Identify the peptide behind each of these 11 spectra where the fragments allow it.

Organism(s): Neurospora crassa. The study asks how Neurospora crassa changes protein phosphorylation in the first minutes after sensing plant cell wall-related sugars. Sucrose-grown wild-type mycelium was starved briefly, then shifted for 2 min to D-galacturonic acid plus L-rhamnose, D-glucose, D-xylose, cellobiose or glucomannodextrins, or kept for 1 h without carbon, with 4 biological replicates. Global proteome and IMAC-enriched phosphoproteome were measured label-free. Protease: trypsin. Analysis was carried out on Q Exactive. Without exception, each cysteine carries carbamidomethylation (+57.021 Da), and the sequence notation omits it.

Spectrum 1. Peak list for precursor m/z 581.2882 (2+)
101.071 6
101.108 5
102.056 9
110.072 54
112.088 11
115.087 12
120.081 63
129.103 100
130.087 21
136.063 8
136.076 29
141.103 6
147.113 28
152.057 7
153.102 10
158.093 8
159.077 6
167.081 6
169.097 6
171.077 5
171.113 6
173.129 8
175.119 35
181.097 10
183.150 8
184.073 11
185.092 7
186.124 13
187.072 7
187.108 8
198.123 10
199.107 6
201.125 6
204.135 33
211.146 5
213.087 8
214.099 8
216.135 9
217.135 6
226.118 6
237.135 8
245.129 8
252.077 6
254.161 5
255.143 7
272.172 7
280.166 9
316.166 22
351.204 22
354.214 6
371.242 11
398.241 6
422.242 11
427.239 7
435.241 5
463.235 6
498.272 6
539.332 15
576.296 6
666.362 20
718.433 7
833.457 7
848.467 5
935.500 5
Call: KSS[Phospho]LPFAFGK [98%]
PTMs: phosphorylation on S3
Precursor error: -1.1 ppm
Share of listed intensity explained: 48%
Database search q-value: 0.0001
Precursor neutral mass: 1160.562 Da
Identified fragments: 129.103 y1-H2O, 120.081 Imm-F, 204.135 y2, 147.113 y1, 316.166 int. PFA, 351.204 y3, 130.087 y1-NH3, 666.362 y6, 186.124 y2-H2O, 422.242 y4, 198.123 b2-H2O, 216.135 b2, 187.108 y2-NH3, 199.107 b2-NH3, 463.235 int. PFAF, 398.241 b4-H3PO4, 935.500 y9-H3PO4, 101.108 a1, 848.467 y8-H3PO4

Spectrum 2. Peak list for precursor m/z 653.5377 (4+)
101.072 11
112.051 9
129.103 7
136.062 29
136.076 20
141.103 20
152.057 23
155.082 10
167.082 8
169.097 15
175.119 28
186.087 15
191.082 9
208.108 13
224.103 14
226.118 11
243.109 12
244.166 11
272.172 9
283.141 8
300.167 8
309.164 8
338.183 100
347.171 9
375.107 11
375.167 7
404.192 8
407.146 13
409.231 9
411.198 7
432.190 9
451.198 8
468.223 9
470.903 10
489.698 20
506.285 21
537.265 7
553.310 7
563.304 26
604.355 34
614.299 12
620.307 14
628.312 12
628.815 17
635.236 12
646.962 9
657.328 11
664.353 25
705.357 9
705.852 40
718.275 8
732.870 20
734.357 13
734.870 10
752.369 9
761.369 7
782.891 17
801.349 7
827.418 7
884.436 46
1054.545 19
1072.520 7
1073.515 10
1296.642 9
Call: S[Phospho]RT[Phospho]PMTGQGAPAGGQGIGYTGPPHR [98%]
PTMs: phosphorylation on S1 and phosphorylation on T3
Precursor error: +0.7 ppm
Share of listed intensity explained: 36%
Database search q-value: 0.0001
Precursor neutral mass: 2610.122 Da
Identified fragments: 884.436 y8, 175.119 y1, 563.304 y5, 664.353 y6, 506.285 y4, 136.076 Imm-Y, 732.870 y15(2+), 489.698 b9-H3PO4(2+), 1054.545 y10, 186.087 int. AGG, 407.146 b3-H3PO4, 243.109 int. GQG, 635.236 b5-H3PO4, 101.072 Imm-Q, 226.118 int. GAP, 468.223 int. PAGGQG, 409.231 y3, 1296.642 y13, 283.141 int. PAGG, 827.418 y7, 411.198 int. PAGGQ

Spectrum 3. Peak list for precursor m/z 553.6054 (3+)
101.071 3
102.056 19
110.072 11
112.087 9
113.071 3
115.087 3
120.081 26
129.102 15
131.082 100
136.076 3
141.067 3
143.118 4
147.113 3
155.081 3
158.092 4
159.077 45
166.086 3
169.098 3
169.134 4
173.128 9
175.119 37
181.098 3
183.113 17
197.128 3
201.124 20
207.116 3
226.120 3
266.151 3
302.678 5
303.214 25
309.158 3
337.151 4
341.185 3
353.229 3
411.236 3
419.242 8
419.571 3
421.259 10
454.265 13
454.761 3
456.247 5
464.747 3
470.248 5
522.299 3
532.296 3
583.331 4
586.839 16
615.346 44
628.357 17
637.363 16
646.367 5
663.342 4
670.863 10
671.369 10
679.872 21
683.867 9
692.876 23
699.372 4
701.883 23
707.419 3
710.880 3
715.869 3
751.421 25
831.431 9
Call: SAETS[Phospho]PVRPALGHTR [98%]
PTMs: phosphorylation on S5
Precursor error: +0.4 ppm
Share of listed intensity explained: 49%
Precursor neutral mass: 1657.794 Da
Identified fragments: 131.082 a2, 159.077 b2, 175.119 y1, 751.421 y7, 701.883 y13-H3PO4(2+), 102.056 Imm-E, 586.839 y11-H3PO4(2+), 637.363 y12-H3PO4(2+), 454.265 y8(2+), 110.072 Imm-H, 112.087 Imm-R-NH3, 470.248 y4, 169.134 int. PV-CO, 583.331 y5, 158.092 y1-NH3, 169.098 int. PA, 353.229 int. PVR, 197.128 int. PV, 207.116 y3(2+), 141.067 b2-H2O

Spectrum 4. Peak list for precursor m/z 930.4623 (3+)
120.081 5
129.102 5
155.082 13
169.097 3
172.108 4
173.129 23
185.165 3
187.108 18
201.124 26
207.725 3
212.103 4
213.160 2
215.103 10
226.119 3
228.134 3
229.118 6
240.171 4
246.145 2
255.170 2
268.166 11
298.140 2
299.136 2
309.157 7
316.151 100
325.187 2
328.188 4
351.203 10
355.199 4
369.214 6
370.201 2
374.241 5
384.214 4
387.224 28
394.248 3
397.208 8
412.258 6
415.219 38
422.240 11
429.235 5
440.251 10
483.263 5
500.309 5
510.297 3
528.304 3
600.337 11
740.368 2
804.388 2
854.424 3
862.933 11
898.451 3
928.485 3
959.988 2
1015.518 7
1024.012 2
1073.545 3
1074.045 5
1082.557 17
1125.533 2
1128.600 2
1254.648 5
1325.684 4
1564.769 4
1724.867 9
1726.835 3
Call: SLDVIPGLTAPNSTAGS[Phospho]ISGRDPEKQV [90%]
PTMs: phosphorylation on S17
Precursor error: +0.2 ppm
Share of listed intensity explained: 79%
Precursor neutral mass: 2788.365 Da
Identified fragments: 316.151 b3, 415.219 b4, 387.224 a4, 201.124 b2, 173.129 a2, 187.108 int. DV-CO, 1082.557 y22-H3PO4(2+), 155.082 int. PG, 600.337 y5, 268.166 int. IPG, 862.933 y17-H3PO4(2+), 215.103 int. DV, 440.251 int. PGLTA, 1724.867 y17-H3PO4, 397.208 b4-H2O, 1015.518 y9, 229.118 y2-NH3, 369.214 int. PGLT, 374.241 y3, 1254.648 y12-H3PO4, 500.309 a5, 212.103 int. PN, 328.188 int. LDV, 355.199 int. PEK, 1325.684 y13-H3PO4, 528.304 b5, 228.134 y2-H2O, 898.451 y18-H3PO4(2+), 928.485 y8, 510.297 b5-H2O, 185.165 int. VI-CO, 169.097 int. AP, 298.140 b3-H2O, 299.136 int. PNS, 1128.600 y10, 246.145 y2, 213.160 int. VI

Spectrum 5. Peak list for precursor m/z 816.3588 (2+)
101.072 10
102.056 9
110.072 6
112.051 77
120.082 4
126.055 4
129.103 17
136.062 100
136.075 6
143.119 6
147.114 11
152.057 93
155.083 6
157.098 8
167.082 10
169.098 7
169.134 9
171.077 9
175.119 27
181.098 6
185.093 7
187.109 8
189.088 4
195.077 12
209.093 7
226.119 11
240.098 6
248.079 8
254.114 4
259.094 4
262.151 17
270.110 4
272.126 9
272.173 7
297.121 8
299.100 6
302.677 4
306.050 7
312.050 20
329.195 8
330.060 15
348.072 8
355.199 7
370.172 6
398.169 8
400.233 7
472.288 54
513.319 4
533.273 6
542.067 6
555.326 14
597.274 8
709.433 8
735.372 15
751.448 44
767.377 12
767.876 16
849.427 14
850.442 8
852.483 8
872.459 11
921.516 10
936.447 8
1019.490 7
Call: VGDGSVS[Phospho]TPVT[Phospho]PISR [50%] / VGDGS[Phospho]VSTPVT[Phospho]PISR [40%] / VGDGSVST[Phospho]PVT[Phospho]PISR [5%]
The fragments leave the site open.
Precursor neutral mass: 1630.703 Da
Identified fragments for the leading candidate: 472.288 y4, 751.448 y7-H3PO4, 175.119 y1, 262.151 y2, 129.103 a2, 767.876 precursor-H3PO4(2+) isotope, 555.326 y5-H3PO4, 849.427 y7, 767.377 precursor-H3PO4(2+), 272.126 b3, 398.169 b5-H2O, 157.098 b2, 852.483 y8-H3PO4, 1019.490 y9-H3PO4, 254.114 b3-H2O

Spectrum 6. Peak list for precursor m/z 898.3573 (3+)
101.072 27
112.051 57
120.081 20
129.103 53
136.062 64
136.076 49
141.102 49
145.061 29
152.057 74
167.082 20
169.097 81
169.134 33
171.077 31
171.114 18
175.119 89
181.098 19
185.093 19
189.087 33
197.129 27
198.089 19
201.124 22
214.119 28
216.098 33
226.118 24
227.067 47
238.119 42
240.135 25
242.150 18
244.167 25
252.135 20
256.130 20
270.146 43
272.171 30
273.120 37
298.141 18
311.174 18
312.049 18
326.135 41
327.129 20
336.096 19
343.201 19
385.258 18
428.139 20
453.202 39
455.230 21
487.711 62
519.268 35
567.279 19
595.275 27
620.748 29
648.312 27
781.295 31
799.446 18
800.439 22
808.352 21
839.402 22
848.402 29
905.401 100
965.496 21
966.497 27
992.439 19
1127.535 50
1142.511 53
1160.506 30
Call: SGINT[Phospho]PDTDSLSGQPAS[Phospho]PCEACLR [45%] / S[Phospho]GINTPDTDSLSGQPAS[Phospho]PCEACLR [15%] / SGINTPDTDSLS[Phospho]GQPAS[Phospho]PCEACLR [10%] / SGINTPDTDS[Phospho]LSGQPAS[Phospho]PCEACLR [10%] / none of these [20%]
The fragments leave the site open.
Precursor neutral mass: 2692.050 Da
Identified fragments for the leading candidate: 905.401 y7, 175.119 y1, 487.711 y8-H3PO4(2+), 1142.511 y10-H3PO4, 453.202 y7(2+), 273.120 int. SGQ, 519.268 y4, 145.061 b2, 620.748 y10(2+), 101.072 Imm-Q, 648.312 y5, 240.135 b3-H2O, 455.230 b5-H3PO4, 808.352 y6, 336.096 int. PAS[Phospho]

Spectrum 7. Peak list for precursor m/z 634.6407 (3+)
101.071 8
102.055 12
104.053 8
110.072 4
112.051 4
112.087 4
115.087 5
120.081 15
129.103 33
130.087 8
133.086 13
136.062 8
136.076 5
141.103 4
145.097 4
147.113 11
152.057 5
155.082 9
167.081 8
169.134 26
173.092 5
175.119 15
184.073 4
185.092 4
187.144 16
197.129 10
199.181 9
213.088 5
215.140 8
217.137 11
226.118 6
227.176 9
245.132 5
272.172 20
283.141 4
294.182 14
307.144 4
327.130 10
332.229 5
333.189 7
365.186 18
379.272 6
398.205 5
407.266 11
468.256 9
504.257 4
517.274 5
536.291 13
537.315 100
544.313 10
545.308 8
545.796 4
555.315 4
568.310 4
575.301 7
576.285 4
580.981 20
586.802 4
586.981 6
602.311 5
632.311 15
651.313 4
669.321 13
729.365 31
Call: S[Phospho]NSDLGLPPVIPGAGNGTR [80%] / SNS[Phospho]DLGLPPVIPGAGNGTR [10%]
The fragments leave the site open.
Precursor neutral mass: 1900.900 Da
Identified fragments for the leading candidate: 729.365 y8, 365.186 y8(2+), 175.119 y1, 632.311 y7, 669.321 b7-H3PO4, 333.189 y3, 112.087 Imm-R-NH3, 184.073 b2-H3PO4, 568.310 y12(2+), 504.257 y5

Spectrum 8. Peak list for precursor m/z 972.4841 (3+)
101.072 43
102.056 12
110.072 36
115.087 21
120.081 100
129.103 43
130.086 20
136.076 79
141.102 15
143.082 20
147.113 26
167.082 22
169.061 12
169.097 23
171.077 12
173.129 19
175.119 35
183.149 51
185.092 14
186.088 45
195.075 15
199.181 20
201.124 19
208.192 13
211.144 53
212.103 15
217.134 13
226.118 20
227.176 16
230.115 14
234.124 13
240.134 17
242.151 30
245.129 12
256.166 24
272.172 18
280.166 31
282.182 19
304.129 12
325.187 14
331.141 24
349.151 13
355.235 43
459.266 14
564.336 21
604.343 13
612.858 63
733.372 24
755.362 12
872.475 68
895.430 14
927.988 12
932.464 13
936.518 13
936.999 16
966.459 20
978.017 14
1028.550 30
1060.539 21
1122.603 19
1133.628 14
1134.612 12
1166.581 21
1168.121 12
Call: AALYS[Phospho]PITM[Oxidation]QPSSTFPPISTITSRPR [85%] / none of these [15%]
PTMs: phosphorylation on S5 and oxidation on M9
Precursor error: +0.2 ppm
Share of listed intensity explained: 37%
Precursor neutral mass: 2914.430 Da
Identified fragments: 120.081 Imm-F, 136.076 Imm-Y, 872.475 y16(2+), 612.858 y11(2+), 101.072 Imm-Q, 175.119 y1, 1028.550 y19-CH4SO(2+), 256.166 b3, 564.336 y10(2+), 1060.539 y19(2+), 115.087 a2, 143.082 b2, 272.172 y2, 459.266 y8(2+), 604.343 y11-NH3(2+), 927.988 y17-NH3(2+)

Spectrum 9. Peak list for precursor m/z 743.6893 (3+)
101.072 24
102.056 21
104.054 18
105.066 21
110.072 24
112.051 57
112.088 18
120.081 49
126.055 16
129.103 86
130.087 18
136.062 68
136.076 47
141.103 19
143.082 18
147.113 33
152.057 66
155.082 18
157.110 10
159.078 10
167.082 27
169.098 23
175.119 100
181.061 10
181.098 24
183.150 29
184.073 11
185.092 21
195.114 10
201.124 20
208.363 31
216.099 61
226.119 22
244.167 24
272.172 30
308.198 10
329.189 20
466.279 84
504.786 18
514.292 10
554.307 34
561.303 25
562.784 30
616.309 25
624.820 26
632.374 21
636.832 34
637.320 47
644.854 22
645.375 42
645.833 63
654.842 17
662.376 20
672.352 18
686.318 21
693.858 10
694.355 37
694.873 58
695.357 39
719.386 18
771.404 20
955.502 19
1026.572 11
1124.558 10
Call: SSSSLNTSNNIPPIPSS[Phospho]PPPR [55%] / SSSSLNTSNNIPPIPS[Phospho]SPPPR [30%]
The fragments leave the site open.
Precursor neutral mass: 2228.046 Da
Identified fragments for the leading candidate: 175.119 y1, 466.279 y4, 272.172 y2, 562.784 y10(2+), 719.386 y7-H3PO4, 112.088 Imm-R-NH3, 1026.572 y10-H3PO4, 1124.558 y10, 157.110 y1-H2O

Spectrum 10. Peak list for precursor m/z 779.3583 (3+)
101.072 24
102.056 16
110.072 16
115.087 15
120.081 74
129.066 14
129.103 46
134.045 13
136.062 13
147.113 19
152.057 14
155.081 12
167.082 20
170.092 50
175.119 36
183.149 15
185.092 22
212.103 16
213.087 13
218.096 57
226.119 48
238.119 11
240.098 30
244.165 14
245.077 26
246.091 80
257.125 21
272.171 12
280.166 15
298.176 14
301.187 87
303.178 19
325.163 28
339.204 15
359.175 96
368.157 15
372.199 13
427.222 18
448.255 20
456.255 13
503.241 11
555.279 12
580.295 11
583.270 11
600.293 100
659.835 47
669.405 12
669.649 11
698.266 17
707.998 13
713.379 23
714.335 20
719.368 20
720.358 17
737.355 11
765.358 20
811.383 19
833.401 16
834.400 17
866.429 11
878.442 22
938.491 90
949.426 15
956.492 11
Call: NMIMPSIEQQQPQLPMS[Phospho]QR [99%]
PTMs: phosphorylation on S17
Precursor error: +0.3 ppm
Share of listed intensity explained: 40%
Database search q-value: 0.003
Precursor neutral mass: 2335.053 Da
Identified fragments: 600.293 y5-H3PO4, 359.175 b3, 938.491 y8-H3PO4, 246.091 b2, 218.096 a2, 175.119 y1, 101.072 Imm-Q, 713.379 y6-H3PO4, 303.178 y2, 427.222 int. PSIE, 698.266 y5, 102.056 Imm-E, 280.166 int. PSI-H2O, 339.204 int. PQL, 298.176 int. PSI, 372.199 y3-H3PO4, 555.279 int. PSIEQ, 503.241 y4-H3PO4

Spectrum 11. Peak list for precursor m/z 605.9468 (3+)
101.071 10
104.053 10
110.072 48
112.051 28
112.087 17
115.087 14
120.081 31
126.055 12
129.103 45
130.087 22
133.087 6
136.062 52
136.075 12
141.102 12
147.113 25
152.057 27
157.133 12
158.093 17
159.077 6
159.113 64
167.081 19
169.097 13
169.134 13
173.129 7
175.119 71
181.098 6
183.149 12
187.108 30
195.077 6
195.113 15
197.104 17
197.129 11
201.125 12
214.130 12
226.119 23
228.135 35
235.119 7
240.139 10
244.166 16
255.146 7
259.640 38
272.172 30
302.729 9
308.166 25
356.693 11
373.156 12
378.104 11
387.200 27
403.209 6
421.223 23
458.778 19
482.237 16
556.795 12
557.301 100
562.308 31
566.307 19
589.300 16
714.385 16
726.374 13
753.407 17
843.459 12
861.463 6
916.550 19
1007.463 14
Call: SVLADSSS[Phospho]QFGAAKPDR [30%] / SVLADS[Phospho]SSQFGAAKPDR [30%] / SVLADSS[Phospho]SQFGAAKPDR [20%] / S[Phospho]VLADSSSQFGAAKPDR [10%]
The fragments leave the site open.
Precursor neutral mass: 1814.819 Da
Identified fragments for the leading candidate: 175.119 y1, 159.113 a2, 120.081 Imm-F, 187.108 b2, 387.200 y3, 112.087 Imm-R-NH3, 158.093 y1-NH3, 714.385 y7, 169.097 b2-H2O, 843.459 y8-H2O, 101.071 Imm-Q, 861.463 y8